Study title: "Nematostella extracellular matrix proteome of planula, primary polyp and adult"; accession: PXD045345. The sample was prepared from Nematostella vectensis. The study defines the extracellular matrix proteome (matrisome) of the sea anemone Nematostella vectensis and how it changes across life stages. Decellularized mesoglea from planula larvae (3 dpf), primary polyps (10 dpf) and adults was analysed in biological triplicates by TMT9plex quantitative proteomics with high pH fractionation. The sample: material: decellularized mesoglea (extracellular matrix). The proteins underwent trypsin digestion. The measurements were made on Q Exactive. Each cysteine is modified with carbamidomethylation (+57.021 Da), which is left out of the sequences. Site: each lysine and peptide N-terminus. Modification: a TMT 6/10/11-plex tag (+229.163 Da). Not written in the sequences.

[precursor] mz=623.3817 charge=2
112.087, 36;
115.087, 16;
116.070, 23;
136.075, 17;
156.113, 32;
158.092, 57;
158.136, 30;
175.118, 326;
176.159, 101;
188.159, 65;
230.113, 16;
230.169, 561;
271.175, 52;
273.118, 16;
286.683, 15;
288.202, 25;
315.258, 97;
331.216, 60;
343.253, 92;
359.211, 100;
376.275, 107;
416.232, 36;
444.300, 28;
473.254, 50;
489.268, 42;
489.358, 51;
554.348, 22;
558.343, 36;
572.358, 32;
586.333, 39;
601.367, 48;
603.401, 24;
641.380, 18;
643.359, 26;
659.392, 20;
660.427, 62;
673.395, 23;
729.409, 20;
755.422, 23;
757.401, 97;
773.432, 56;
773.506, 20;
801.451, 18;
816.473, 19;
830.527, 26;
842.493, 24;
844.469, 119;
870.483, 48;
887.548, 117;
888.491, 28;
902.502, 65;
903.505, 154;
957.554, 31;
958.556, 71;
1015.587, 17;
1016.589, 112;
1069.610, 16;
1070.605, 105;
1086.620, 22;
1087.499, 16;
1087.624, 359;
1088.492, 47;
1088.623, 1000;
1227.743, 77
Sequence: EGGLGNLK, probability 0.98
Precursor mass error: -0.5 ppm
Explained intensity: 29%
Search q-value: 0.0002
Fragment ions:
| m/z | ion |
|---|---|
| 230.169 | tag ion |
| 331.216 | a1 |
| 359.211 | b1 |
| 376.275 | y1 |
| 416.232 | b2 |
| 473.254 | b3 |
| 489.358 | y2 |
| 558.343 | a4 |
| 586.333 | b4 |
| 603.401 | y3 |
| 643.359 | b5 |
| 660.427 | y4 |
| 729.409 | a6 |
| 757.401 | b6 |
| 773.506 | y5 |
| 830.527 | y6 |
| 842.493 | a7 |
| 870.483 | b7 |
| 887.548 | y7 |
Probable second peptide in the scan: ITQSNAILR, charge 2, m/z 622.88; its peaks: y1 175.118, y2 288.202, b2 444.300, b3 572.358, b4 659.392, y6 673.395, b5 773.432, y7 801.451, b6 844.469, y8 902.502, b7 957.554